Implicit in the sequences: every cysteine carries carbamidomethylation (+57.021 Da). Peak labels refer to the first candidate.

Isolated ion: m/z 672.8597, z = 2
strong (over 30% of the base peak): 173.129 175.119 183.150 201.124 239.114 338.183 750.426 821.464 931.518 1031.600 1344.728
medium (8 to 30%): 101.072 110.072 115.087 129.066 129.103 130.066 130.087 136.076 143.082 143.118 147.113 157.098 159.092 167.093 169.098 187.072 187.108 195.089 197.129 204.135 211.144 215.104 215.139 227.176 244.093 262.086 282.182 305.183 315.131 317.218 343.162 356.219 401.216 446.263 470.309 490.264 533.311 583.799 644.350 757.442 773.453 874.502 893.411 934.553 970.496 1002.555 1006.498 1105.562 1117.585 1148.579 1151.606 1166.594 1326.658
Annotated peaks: 175.119 is y1, 773.453 is y7, 874.502 is y8, 931.518 is y9, 1002.555 is y10, 1117.585 is y11, 157.098 is b2, 343.162 is b4, 129.103 is a2
Likeliest peptide: VGADAGTGETVVLR
How sure: 0.99
Runners-up: nothing close
Modified residues: none
Chemical formula: C56H97N17O21
Calculated mass: 1343.7045 Da
Error: +0.3 ppm
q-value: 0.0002
From protein: Glucose-6-phosphate dehydrogenase subunit (SRIMR7_31465, A0ABY3Z8Q1)
Location: 87-100
Observed mass: 1343.705 Da
Residues the ladder does not order: V1-G2, G8-L13

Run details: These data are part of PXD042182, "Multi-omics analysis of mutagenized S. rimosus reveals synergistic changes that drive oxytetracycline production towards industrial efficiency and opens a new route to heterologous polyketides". Sampled organism(s): Streptomyces rimosus subsp. rimosus. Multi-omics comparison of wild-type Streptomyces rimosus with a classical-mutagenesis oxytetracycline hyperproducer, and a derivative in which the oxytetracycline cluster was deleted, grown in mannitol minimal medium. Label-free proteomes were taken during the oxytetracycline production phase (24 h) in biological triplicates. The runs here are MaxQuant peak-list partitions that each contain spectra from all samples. Protein digestion was performed with trypsin. Analysis was carried out on Q Exactive HF. Fragment peaks have been charge-reduced to 1+ wherever their charge could be determined.